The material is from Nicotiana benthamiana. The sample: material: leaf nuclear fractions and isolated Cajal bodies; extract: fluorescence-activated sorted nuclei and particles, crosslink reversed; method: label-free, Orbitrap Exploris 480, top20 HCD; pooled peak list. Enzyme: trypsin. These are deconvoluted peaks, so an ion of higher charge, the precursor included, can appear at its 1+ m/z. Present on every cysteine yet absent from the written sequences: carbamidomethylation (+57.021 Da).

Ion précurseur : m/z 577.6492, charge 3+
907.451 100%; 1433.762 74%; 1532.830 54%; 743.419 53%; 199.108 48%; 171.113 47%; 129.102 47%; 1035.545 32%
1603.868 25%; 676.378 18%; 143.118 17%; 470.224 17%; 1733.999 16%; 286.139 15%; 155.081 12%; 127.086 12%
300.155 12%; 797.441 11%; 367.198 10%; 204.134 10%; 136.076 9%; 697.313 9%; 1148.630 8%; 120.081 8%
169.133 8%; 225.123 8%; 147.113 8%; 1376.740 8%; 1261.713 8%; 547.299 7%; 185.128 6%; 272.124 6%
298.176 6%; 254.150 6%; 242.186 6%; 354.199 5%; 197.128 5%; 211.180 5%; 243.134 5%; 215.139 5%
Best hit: [Delta:H(2)C(2)]-TAVGDLLKPLNSEYGK (80%)
Precursor neutral mass: 1729.926 Da
Identified fragments: 907.451 -> y8, 1433.762 -> y13, 1532.830 -> y14, 199.108 -> b2, 171.113 -> a2, 129.102 -> y1-H2O, 1035.545 -> y9, 1603.868 -> y15, 470.224 -> b5, 286.139 -> int GDL, 367.198 -> y3, 204.134 -> y2, 136.076 -> imm Y, 697.313 -> y6, 1148.630 -> y10, 147.113 -> y1, 1376.740 -> y12, 1261.713 -> y11, 272.124 -> int VGD, 298.176 -> b3, 242.186 -> int LK